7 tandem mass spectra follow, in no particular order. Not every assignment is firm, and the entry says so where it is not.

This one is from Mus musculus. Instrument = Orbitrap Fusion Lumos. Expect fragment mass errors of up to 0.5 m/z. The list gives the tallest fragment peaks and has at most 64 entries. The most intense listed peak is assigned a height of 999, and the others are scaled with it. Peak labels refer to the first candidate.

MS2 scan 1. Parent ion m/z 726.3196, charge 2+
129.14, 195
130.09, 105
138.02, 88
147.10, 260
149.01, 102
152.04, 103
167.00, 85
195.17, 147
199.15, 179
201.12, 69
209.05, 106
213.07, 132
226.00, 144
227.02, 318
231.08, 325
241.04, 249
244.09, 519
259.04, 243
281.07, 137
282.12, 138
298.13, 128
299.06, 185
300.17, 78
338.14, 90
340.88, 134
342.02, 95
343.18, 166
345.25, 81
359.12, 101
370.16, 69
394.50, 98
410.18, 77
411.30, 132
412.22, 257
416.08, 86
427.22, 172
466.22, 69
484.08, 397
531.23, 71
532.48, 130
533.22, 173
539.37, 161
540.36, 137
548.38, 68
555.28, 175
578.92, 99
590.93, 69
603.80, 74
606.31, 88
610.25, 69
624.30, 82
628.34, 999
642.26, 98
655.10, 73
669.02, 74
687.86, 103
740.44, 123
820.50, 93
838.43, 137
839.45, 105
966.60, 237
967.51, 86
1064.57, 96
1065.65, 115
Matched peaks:
129.14	y1-H2O
147.10	y1
231.08	a2
241.04	b2-H2O
259.04	b2
343.18	y3
370.16	b3-H2O
412.22	y4-H3PO4
484.08	y8 2+ or y9-H3PO4 2+
548.38	y10-H3PO4 2+
603.80	b10 2+
740.44	y7-H3PO4
838.43	y7
966.60	y9-H3PO4
1064.57	y9
Plausible peptides:
1) EEEPEAEKS(ph)PVK: good, 90%
2) QVC(cam)QPISEPAS(ph)R: speculative, 5%
Modifications: phosphorylation on S9; Calculated mass: 1450.6229 Da; Residues the ladder does not order: P4-E5, A6-S9

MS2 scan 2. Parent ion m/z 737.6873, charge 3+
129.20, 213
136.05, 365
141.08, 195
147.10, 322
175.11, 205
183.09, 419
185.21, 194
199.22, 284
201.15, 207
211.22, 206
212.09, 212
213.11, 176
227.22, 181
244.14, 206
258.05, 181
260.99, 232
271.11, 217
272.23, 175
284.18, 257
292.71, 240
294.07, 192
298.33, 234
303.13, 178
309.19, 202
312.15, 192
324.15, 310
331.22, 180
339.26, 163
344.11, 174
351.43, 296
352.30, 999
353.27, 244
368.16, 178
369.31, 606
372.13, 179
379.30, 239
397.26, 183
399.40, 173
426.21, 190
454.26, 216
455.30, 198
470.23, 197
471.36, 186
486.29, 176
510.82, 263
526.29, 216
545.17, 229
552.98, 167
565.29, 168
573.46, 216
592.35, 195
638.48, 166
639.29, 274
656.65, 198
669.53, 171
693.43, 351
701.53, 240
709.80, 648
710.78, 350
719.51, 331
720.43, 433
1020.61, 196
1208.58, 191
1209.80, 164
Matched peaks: none
Plausible peptides: no confident match

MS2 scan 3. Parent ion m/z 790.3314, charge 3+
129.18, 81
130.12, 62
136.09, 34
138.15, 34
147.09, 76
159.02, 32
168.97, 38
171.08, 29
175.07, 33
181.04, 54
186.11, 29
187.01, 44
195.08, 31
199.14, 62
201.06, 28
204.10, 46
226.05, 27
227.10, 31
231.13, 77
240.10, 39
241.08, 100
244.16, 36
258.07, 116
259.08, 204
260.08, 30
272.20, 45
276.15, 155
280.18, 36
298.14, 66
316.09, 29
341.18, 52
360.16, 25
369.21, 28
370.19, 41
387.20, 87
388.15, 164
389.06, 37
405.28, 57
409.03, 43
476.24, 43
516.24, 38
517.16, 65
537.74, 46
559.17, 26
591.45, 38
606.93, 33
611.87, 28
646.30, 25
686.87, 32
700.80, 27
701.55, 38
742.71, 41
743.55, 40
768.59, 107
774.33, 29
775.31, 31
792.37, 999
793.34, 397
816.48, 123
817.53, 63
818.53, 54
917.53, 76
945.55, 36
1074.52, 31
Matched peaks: none
Plausible peptides: unassigned

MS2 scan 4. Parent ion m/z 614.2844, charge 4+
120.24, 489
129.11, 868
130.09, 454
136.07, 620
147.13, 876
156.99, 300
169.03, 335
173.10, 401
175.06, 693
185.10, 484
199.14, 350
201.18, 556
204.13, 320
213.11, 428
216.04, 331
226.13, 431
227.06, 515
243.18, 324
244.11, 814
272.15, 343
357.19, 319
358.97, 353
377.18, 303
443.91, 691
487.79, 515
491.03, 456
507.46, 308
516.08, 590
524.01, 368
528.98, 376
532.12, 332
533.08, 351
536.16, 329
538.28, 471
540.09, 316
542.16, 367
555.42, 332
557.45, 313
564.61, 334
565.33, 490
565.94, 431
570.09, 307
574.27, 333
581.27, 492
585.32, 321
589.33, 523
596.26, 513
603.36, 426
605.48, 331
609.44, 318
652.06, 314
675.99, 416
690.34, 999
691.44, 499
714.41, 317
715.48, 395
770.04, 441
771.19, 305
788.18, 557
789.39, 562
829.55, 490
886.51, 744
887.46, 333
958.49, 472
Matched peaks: none
Plausible peptides: no confident match

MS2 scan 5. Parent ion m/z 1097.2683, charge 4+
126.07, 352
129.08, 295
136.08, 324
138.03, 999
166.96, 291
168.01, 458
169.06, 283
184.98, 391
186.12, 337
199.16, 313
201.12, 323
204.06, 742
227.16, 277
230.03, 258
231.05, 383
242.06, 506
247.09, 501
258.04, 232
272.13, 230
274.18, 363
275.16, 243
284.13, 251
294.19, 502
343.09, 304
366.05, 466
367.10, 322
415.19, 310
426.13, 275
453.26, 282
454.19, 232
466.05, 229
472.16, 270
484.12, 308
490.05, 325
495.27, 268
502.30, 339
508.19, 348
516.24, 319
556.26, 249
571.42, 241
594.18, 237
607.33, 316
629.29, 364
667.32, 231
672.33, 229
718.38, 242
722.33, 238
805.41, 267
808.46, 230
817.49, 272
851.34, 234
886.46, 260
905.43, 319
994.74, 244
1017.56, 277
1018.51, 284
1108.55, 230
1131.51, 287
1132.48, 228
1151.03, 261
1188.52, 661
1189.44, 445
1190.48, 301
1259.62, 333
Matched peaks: none
Plausible peptides: unidentified

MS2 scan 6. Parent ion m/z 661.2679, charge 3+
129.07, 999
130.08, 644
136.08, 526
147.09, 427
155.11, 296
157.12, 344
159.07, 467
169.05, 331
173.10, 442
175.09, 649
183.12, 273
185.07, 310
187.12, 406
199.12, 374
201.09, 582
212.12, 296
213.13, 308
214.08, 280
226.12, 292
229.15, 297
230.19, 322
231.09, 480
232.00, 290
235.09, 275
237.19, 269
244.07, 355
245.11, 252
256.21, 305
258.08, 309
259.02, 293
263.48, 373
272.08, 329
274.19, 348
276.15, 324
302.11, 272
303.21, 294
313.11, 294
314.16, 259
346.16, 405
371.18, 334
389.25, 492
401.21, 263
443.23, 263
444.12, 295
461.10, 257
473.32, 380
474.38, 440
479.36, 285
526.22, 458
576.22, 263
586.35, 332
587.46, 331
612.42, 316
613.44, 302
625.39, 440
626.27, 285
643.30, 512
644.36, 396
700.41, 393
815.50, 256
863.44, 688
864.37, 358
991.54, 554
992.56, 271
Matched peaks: none
Plausible peptides: unknown

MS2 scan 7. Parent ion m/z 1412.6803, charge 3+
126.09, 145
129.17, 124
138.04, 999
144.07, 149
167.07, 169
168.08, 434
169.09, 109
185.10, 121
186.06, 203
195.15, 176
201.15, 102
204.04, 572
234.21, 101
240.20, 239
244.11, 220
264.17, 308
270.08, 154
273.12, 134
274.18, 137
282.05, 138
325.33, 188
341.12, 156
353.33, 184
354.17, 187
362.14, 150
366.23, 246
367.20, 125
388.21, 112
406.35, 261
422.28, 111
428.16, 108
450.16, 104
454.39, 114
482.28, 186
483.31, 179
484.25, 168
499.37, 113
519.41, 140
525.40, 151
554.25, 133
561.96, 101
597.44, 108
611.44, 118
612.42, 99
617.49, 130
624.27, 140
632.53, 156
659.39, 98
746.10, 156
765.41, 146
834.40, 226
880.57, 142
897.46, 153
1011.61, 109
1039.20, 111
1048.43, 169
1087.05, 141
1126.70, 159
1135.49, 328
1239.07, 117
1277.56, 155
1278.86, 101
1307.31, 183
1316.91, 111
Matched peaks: none
Plausible peptides: no reliable match